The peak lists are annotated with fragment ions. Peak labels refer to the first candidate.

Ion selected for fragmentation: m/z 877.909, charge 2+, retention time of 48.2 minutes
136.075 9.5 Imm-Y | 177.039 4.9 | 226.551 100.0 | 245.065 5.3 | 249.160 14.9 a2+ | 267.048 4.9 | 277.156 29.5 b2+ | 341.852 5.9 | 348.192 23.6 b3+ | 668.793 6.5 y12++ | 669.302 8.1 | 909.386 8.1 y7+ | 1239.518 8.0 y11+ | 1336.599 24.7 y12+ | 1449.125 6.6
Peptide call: YLAAPSGSVMDEQC[Carbamidomethyl]VK, probability 90%
Modifications: carbamidomethylation on C14 | Calculated monoisotopic mass: 1753.8015 Da | Matched intensity: 48% | Bond coverage: 5 of 15 | Source protein: MGS-like domain-containing protein (FOMPIDRAFT_1060110, S8ECN6) | Observed mass: 1753.803 Da | Order not shown by the fragments: Y1-L2, S6-V9, M10-K16

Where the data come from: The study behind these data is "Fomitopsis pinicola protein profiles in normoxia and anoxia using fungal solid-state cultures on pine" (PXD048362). Species of origin: Fomitopsis pinicola. Proteins were cut into peptides with trypsin. The experiment used Orbitrap Exploris 480 as its mass spectrometer.